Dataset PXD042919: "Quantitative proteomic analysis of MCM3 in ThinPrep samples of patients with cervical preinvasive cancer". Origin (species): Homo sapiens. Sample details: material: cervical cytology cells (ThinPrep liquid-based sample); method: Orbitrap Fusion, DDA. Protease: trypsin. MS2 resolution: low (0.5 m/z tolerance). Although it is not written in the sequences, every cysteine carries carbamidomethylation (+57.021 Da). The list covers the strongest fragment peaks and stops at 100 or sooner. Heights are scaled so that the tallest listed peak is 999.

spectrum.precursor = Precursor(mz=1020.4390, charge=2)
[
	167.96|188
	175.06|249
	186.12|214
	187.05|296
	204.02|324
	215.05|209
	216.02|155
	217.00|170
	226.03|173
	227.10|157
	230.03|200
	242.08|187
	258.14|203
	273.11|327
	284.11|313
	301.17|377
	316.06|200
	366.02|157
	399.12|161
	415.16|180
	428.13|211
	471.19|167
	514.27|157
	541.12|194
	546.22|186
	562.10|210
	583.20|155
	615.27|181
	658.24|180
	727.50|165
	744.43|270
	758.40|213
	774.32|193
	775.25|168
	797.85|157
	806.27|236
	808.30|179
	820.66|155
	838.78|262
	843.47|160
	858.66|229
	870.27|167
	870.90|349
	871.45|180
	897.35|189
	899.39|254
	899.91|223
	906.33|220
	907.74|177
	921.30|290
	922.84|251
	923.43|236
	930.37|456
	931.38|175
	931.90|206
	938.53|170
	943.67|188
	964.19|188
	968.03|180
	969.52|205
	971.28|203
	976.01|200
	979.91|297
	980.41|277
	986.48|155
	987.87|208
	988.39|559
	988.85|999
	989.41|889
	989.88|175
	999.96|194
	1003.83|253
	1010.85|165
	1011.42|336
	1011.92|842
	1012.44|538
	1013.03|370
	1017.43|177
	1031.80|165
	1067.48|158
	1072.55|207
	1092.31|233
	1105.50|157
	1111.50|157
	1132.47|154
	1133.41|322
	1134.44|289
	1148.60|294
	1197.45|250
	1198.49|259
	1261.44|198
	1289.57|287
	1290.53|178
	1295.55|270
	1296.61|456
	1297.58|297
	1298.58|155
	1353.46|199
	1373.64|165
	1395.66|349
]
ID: NWEQEGVFKM[+15.9949]CYNYR, probability 98%
Precursor error: -1.5 ppm; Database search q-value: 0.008; Source protein: Mucin-5B (MUC5B, Q9HC84); Protein positions: 1578-1592; Residues the ladder does not order: N1-W2, E3-E5, F8-C11, Y12-Y14
Fragment matches:
175.06,y1
273.11,a2
284.11,b2-NH3
301.17,b2
541.12,b4-NH3
615.27,y4
744.43,b6
843.47,b7
1011.92,precursor-H2O^2
1197.45,y8
1296.61,y9
1297.58,y9+i
1353.46,y10